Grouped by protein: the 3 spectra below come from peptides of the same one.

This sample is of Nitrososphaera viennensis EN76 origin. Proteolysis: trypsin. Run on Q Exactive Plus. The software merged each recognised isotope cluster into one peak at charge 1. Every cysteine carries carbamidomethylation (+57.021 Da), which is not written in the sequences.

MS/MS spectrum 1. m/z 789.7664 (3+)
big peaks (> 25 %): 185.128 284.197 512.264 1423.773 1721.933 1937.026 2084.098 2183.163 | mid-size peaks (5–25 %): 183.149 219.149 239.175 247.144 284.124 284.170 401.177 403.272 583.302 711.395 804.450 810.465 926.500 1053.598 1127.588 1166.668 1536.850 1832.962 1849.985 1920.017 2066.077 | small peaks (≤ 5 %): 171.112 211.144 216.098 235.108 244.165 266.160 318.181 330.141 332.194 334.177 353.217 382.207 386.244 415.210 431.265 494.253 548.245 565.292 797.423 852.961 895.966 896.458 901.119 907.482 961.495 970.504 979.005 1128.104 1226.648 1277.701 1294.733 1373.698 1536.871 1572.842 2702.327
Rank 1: LAVFSQNAIEQLKDVKAPMHK
Certainty: firm, 99%
Fragment assignments: internal-AV = 171.11 | b2 = 185.13 | internal-SQ = 216.10 | internal-VF-28 = 219.15 | internal-FS = 235.11 | internal-VF = 247.14 | y2-18 = 266.16 | y2 = 284.17 | b3 = 284.20 | internal-AVF = 318.18 | internal-SQN = 330.14 | internal-VFS = 334.18 | internal-SQNA = 401.18 | a4 = 403.27 | y3 = 415.21 | b4 = 431.27 | y4-18 = 494.25 | y4 = 512.26 | y5 = 583.30 | y6 = 711.40 | y14(2+) = 804.45 | y7 = 810.47 | y15-17(2+) = 852.96 | y8-18 = 907.48 | b9-18 = 926.50 | y10 = 1166.67 | y11-17 = 1277.70 | y11 = 1294.73 | y12 = 1423.77 | y13 = 1536.85 | y15 = 1721.93 | y16-17 = 1832.96 | y16 = 1849.99 | y17 = 1937.03 | y19 = 2183.16

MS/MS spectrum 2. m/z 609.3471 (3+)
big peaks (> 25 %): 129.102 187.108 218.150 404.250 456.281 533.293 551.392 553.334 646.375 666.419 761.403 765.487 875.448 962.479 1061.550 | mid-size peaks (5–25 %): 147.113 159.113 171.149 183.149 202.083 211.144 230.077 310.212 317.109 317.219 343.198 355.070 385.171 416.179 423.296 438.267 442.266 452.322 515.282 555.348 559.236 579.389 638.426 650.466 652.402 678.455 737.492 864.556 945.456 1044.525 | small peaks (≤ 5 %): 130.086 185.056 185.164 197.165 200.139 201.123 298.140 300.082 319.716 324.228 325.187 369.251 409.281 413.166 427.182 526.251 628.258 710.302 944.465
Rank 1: DVKLPIVVSNDIESVAK
Certainty: firm, 99%
Fragment assignments: y1-18 = 129.10 | y1-17 = 130.09 | y1 = 147.11 | y3(2+) = 159.11 | internal-LP-28 = 183.15 | a2 = 187.11 | y2-18 = 200.14 | y2-17 = 201.12 | internal-SN = 202.08 | internal-LP = 211.14 | y2 = 218.15 | internal-ND = 230.08 | internal-PIV = 310.21 | internal-SND = 317.11 | y3 = 317.22 | internal-LPI = 324.23 | b3-18 = 325.19 | b3 = 343.20 | y4 = 404.25 | internal-PIVV = 409.28 | internal-VSND = 416.18 | internal-LPIV = 423.30 | b4-18 = 438.27 | internal-KLPI = 452.32 | b4 = 456.28 | y5-18 = 515.28 | y5 = 533.29 | b5 = 553.33 | a6 = 638.43 | y6 = 646.38 | b6 = 666.42 | a7 = 737.49 | y7 = 761.40 | b7 = 765.49 | b8 = 864.56 | y8 = 875.45 | y9-18 = 944.47 | y9-17 = 945.46 | y9 = 962.48 | y10-17 = 1044.53 | y10 = 1061.55

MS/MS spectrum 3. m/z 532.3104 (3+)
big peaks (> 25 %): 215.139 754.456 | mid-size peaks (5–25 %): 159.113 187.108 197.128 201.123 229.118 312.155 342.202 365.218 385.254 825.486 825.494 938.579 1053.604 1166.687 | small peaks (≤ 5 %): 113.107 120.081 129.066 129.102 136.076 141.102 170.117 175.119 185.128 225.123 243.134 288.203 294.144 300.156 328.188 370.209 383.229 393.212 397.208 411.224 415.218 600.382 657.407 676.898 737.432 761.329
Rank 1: EISVLDLAPGSKPIR
Certainty: firm, 99%
Fragment assignments: internal-SV-28 = 159.11 | y1 = 175.12 | internal-LA = 185.13 | internal-SV = 187.11 | internal-IS = 201.12 | a2 = 215.14 | b2-18 = 225.12 | internal-LD = 229.12 | b2 = 243.13 | y2 = 288.20 | internal-DLA = 300.16 | b3-18 = 312.16 | internal-VLD = 328.19 | internal-LDL = 342.20 | internal-PGSK = 370.21 | y3 = 385.25 | internal-DLAP = 397.21 | b4-18 = 411.22 | internal-SVLD = 415.22 | y5 = 600.38 | y6 = 657.41 | y13(2+) = 676.90 | y7-17 = 737.43 | y7 = 754.46 | y8 = 825.49 | y9 = 938.58 | y10 = 1053.60 | y11 = 1166.69

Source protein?
50S ribosomal protein L4p (rpl4p, A0A060HNB3).

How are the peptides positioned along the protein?
DVKLPIVVSNDIESVAK (146-162), EISVLDLAPGSKPIR (232-246), LAVFSQNAIEQLKDVKAPMHK (247-267).

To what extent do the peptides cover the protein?
Coverage by residue: 53 of 273 (19%).